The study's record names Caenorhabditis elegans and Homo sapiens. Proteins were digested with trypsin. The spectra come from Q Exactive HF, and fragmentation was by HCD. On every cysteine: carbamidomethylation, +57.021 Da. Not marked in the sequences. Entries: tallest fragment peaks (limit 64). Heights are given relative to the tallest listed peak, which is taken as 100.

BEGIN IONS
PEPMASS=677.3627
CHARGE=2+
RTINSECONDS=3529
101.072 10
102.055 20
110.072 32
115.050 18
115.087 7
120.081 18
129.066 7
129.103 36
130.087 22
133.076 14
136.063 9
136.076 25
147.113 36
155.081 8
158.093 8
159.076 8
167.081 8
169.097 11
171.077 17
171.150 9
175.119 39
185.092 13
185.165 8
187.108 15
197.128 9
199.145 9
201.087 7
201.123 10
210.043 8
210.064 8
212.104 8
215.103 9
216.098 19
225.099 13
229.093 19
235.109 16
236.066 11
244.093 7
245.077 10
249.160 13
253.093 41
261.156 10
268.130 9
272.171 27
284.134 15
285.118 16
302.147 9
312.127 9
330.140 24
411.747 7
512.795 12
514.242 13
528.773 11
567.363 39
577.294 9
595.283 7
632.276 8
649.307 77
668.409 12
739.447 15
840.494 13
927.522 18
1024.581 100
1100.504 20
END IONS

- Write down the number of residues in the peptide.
  Residues: 14.

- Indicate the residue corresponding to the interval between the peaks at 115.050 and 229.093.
  Peak-to-peak difference 114.043; matches asparagine (N), residue mass 114.043.

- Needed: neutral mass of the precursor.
  1352.711 Da, obtained as 2 × (m/z − 1.00728).

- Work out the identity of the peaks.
  - y1 +R, 175.119
- y2 +P, 272.171
- y5 +PVV, 567.363
- y6 +T, 668.409
- y7 +A, 739.447
- y8 +T, 840.494
- y9 +S, 927.522
- y10 +P, 1024.581
- y10^2, 512.795
- b2 +GG, 115.050
- b3 +N, 229.093
- b4 +T, 330.140
- y1-NH3, 158.093
- y8-H2O^2, 411.747
- b4-H2O, 312.127
- a4, 302.147

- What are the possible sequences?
    GGNTPSTATPVVPR 99%

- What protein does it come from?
  Bromo domain-containing protein (swsn-9, Q17581, Caenorhabditis elegans), residues 21 to 34.